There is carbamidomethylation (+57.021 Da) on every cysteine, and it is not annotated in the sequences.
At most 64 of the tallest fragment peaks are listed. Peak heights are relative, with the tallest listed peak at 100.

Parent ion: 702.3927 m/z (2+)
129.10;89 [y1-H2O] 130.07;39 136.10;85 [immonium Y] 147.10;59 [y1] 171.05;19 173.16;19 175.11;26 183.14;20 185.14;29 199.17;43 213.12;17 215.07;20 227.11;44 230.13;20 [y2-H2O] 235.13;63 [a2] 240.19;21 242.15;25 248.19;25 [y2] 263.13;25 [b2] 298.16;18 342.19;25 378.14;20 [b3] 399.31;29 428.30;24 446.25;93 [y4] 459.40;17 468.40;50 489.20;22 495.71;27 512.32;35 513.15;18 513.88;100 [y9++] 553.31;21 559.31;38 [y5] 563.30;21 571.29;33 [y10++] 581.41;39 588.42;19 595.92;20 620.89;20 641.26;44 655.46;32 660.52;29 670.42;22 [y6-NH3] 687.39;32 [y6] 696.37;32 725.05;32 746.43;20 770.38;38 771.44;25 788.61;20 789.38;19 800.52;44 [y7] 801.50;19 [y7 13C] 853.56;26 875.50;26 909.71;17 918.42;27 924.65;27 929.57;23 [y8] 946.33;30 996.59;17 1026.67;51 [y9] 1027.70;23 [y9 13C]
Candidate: VYDPELKIPTTK (0.99)
PTMs: none
Chemical formula: C65H106N14O20
Theoretical neutral mass: 1402.7708 Da
Explained intensity: 42%
Backbone bonds with an ion: 9 of 11
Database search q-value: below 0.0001
Species: Mycolicibacterium smegmatis
Residues whose order the peaks leave open: V1-Y2, P9-T10

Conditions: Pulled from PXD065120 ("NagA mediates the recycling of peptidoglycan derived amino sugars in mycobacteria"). The sample derives from Mycolicibacterium smegmatis. Conditions of this sample: material: whole cells; medium: Middlebrook 7H9; time: mid-exponential phase (OD600 0.8); genotype: nagA deletion mutant. The protease used was trypsin. Note that the instrument was Orbitrap Fusion. Expect fragment mass errors of up to 0.5 m/z.